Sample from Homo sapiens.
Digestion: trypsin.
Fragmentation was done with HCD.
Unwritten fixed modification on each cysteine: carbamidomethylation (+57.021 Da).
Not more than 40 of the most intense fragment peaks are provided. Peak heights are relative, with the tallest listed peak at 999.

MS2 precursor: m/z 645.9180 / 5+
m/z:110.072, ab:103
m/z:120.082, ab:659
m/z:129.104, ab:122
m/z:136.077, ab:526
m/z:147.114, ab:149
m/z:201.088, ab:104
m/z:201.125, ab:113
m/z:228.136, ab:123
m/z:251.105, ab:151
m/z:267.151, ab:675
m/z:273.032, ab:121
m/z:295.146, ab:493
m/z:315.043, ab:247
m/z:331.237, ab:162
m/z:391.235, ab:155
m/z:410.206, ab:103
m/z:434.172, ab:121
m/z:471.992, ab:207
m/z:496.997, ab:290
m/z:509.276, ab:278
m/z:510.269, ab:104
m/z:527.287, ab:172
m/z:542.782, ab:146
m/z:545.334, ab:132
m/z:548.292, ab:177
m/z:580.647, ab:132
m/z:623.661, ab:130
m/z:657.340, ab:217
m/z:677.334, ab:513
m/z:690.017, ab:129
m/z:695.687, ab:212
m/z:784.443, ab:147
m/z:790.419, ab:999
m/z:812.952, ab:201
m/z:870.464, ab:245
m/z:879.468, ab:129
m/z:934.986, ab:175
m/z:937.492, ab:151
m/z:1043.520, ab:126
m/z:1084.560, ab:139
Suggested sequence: EALNVFGNDYDTEDGTGVRDYIHVVDLAK (90%)
Chemical formula: C141H213N37O50; Calculated mass: 3224.5262 Da; Error: +8.5 ppm; Matched intensity: 44%; Bonds covered: 7 of 28; Protein's organism: Homo sapiens; Measured neutral mass: 3224.554 Da; Stretches of unproven order: E1-A2, L3-V5, F6-E13, D14-I22, H23-V24, V25-D26, L27-A28
Ions assigned:
m/z:110.072, ab:103, ann:immonium H
m/z:120.082, ab:659, ann:immonium F
m/z:129.104, ab:122, ann:y1-H2O
m/z:136.077, ab:526, ann:immonium Y
m/z:147.114, ab:149, ann:y1
m/z:201.088, ab:104, ann:b2
m/z:201.125, ab:113, ann:y2-NH3
m/z:228.136, ab:123, ann:internal LN
m/z:251.105, ab:151, ann:?
m/z:267.151, ab:675, ann:?
m/z:273.032, ab:121, ann:?
m/z:295.146, ab:493, ann:?
m/z:315.043, ab:247, ann:?
m/z:331.237, ab:162, ann:y3
m/z:391.235, ab:155, ann:y7 2+
m/z:410.206, ab:103, ann:b4-H2O
m/z:434.172, ab:121, ann:internal FGND
m/z:471.992, ab:207, ann:?
m/z:496.997, ab:290, ann:?
m/z:509.276, ab:278, ann:b5-H2O
m/z:510.269, ab:104, ann:?
m/z:527.287, ab:172, ann:b5
m/z:542.782, ab:146, ann:?
m/z:545.334, ab:132, ann:y5
m/z:548.292, ab:177, ann:?
m/z:580.647, ab:132, ann:?
m/z:623.661, ab:130, ann:?
m/z:657.340, ab:217, ann:?
m/z:677.334, ab:513, ann:?
m/z:690.017, ab:129, ann:?
m/z:695.687, ab:212, ann:?
m/z:784.443, ab:147, ann:y14-H2O 2+
m/z:790.419, ab:999, ann:?
m/z:812.952, ab:201, ann:y15-H2O 2+
m/z:870.464, ab:245, ann:y16-H2O 2+
m/z:879.468, ab:129, ann:y16 2+
m/z:934.986, ab:175, ann:y17-H2O 2+
m/z:937.492, ab:151, ann:?
m/z:1043.520, ab:126, ann:y19-NH3 2+
m/z:1084.560, ab:139, ann:?